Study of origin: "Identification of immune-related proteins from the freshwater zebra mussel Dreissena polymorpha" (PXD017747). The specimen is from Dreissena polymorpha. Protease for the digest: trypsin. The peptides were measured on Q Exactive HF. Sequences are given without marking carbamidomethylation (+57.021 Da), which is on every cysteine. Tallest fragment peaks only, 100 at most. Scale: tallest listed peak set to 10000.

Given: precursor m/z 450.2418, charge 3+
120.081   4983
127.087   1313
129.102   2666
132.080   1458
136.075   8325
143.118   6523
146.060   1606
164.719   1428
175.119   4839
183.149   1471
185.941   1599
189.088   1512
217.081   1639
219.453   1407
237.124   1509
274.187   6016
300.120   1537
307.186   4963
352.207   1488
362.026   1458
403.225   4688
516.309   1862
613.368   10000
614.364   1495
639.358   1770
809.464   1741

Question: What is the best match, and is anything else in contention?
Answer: SETYAIAPIEVR
Confidence: firm

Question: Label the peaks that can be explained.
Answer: 136.075 (imm Y) | 175.119 (y_1) | 189.088 (a_2) | 217.081 (b_2) | 274.187 (y_2) | 300.120 (b_3-H2O) | 307.186 (y_5^2) | 403.225 (y_3) | 516.309 (y_4) | 613.368 (y_5)